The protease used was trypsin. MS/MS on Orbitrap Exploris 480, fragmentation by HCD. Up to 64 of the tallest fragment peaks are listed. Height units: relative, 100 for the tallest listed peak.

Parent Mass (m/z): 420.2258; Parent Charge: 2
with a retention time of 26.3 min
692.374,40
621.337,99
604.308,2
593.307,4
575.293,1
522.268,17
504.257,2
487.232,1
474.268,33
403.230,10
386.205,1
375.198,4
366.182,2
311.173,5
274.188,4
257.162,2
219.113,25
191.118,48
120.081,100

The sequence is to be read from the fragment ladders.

Precursor at m/z 420.2258 and 2+, hence neutral mass 838.437 Da.

y series, reading in from the C-terminus, initial value water plus a proton (19.018):
y2 274.188: +255.170 = a gap that could be R + V
y3 403.230: +129.042 = E
y4 474.268: +71.038 = A
y5 621.337: +147.069 = F
y6 692.374: +71.037 = A
Beyond the last y ion, up to the whole peptide (MH+): 147.07 = F

b ions, from the N-terminus, starting at a proton (1.007):
b2 219.113: +218.106 = a gap that could be A + F
b3 366.182: +147.069 = F

That gives FAFAE<gap 255.170>; these steps do not settle the rest.

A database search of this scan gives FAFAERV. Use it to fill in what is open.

The gap of 255.170 is RV, calculated 255.170.
Total: 838.434 Da calculated, 838.437 Da from the precursor.

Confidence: very high
Peak annotations: y2+ = 274.19, y3+ = 403.23, y4+ = 474.27, y5+ = 621.34, y5++ = 311.17, y6+ = 692.37, b2+ = 219.11, b3+ = 366.18, y2-NH3+ = 257.16, y3-NH3+ = 386.21, y5-NH3+ = 604.31, a2+ = 191.12, int(FAER) = 504.26, imm F = 120.08